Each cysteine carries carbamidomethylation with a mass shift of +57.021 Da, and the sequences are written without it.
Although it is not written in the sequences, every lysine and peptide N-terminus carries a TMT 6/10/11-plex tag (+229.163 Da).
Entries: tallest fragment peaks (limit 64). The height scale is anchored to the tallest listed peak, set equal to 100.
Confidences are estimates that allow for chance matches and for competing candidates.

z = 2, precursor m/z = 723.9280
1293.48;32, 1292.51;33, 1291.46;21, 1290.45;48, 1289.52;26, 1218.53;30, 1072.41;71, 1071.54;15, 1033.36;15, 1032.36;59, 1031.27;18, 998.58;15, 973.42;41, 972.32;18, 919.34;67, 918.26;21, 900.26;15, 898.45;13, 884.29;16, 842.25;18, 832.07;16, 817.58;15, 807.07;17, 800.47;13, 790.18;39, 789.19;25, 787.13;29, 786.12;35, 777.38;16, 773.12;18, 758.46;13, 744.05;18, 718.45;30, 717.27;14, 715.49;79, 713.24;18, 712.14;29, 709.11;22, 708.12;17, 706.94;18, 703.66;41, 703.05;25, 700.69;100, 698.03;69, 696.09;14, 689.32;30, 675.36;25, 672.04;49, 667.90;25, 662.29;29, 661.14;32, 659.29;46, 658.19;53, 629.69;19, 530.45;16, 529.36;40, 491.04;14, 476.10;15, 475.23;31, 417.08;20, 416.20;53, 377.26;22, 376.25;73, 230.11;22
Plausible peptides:
  WIEQWVK 0.99
Calculated mass: 1445.8437 Da | Matched intensity: 23% | Order not shown by the fragments: none
Annotated peaks: [(376.25, "y1"), (416.20, "b1"), (658.19, "b3"), (529.36, "b2"), (661.14, "y3"), (475.23, "y2"), (789.19, "y4"), (377.26, "y1 iso1"), (918.26, "y5"), (417.08, "b1 iso1"), (1031.27, "y6"), (972.32, "b5"), (530.45, "b2 iso1"), (1071.54, "b6")]

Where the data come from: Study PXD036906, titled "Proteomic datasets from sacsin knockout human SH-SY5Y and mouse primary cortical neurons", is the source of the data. Taxonomy: Mus musculus. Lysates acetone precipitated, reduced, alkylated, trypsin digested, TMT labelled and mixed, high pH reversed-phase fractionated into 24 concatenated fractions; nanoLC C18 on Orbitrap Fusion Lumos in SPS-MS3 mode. Proteolysis was carried out with trypsin. Fragmentation technique: CID. Fragment masses are of low resolution, good to about 0.5 m/z.